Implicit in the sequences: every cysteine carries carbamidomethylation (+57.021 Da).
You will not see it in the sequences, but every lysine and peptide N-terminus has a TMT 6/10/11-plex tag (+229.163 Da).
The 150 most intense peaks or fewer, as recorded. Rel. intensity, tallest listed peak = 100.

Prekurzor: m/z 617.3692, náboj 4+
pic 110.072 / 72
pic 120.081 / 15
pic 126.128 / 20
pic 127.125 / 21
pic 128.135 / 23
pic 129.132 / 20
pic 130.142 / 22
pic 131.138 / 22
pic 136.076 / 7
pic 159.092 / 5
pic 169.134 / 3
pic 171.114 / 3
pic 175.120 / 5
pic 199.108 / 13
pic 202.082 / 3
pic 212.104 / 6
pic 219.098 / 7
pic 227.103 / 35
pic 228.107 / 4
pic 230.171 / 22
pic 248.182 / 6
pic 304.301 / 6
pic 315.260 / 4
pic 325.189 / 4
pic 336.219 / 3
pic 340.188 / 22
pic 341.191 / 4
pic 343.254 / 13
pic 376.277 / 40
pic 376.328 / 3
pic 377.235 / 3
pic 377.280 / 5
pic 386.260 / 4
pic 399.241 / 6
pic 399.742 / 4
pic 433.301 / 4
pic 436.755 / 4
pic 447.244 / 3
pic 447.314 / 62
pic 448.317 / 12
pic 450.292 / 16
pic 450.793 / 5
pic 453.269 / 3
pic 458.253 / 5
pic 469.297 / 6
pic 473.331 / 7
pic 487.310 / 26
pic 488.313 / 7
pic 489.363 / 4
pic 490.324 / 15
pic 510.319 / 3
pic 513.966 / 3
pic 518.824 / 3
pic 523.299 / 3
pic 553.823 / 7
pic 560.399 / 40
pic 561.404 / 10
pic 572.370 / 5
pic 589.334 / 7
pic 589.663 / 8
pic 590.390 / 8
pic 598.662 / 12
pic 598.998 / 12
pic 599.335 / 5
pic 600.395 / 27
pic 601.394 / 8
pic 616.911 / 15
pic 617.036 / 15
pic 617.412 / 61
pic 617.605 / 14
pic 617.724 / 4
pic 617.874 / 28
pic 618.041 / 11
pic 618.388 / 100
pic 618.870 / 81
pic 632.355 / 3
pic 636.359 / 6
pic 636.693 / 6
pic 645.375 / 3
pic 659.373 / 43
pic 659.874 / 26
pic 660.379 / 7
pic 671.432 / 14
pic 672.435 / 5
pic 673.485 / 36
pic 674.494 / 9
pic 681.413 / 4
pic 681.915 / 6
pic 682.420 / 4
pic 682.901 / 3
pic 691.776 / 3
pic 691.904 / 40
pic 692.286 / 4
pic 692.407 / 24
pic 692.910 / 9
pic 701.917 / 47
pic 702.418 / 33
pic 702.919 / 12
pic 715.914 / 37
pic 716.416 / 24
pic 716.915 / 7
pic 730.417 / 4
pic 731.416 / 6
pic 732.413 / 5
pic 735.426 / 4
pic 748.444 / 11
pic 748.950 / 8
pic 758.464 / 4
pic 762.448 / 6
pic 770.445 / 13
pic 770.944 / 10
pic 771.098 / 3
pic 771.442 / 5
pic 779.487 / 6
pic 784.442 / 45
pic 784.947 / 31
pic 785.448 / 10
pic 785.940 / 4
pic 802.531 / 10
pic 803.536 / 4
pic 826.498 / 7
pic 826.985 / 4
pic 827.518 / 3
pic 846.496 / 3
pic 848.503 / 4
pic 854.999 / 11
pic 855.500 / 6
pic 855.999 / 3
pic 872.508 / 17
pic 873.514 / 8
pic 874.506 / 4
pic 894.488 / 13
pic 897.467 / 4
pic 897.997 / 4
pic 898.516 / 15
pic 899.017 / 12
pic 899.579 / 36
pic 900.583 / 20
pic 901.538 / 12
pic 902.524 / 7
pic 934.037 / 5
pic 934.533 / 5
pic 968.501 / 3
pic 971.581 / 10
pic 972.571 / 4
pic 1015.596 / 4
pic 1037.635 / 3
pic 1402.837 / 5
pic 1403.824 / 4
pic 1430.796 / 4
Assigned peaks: no ion series assigned
Putative peptide: no peptide assigned
Observed mass: 2465.448 Da

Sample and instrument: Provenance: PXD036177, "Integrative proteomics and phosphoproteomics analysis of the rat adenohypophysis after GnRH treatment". The sample originates from Rattus norvegicus. The study asks how gonadotropin-releasing hormone (GnRH) stimulation changes protein abundance and protein phosphorylation in the rat adenohypophysis, in relation to FSH synthesis and secretion. Male rats received a GnRH analog (gonadorelin) or served as negative controls, three pooled replicates per group. Samples were TMT-labelled, combined, fractionated by high-pH HPLC and analysed for the proteome and an IMAC-enriched phosphoproteome. Proteins were digested with trypsin. Acquisition: HCD on Q Exactive HF.